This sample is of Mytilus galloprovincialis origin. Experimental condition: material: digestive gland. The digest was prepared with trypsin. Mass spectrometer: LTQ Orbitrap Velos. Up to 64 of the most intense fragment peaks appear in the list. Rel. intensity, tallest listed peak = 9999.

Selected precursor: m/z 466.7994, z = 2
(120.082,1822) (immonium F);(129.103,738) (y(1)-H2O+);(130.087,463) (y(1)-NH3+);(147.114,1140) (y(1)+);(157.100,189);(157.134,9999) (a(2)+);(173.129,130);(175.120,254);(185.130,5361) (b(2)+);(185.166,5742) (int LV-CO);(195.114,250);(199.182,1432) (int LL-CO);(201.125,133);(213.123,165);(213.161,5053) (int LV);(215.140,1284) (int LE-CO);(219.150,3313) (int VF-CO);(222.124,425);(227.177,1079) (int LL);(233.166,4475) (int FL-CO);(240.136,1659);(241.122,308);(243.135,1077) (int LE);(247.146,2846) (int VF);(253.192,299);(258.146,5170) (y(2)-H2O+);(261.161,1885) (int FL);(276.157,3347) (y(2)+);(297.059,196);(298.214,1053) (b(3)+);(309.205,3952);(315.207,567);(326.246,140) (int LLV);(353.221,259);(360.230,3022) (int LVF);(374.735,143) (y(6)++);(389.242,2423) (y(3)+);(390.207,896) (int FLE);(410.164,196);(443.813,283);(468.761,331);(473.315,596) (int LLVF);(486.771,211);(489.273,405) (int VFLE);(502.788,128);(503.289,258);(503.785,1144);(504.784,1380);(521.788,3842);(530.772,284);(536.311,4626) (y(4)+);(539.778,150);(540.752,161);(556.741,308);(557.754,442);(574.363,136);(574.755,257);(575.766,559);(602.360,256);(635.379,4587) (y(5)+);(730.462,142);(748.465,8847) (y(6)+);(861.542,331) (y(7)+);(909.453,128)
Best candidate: ALLVFLEK (secure)
Modifications: none; Chemical formula: C46H77N9O11; Theoretical neutral mass: 931.5743 Da; Error: +10.7 ppm; Share of listed intensity explained: 81%; Backbone bonds with an ion: 7 of 7; From protein: Phenylalanyl-tRNA synthetase beta chain (MGAL_10B005185, A0A8B6HDM8); Location: 73-80; Organism: Mytilus galloprovincialis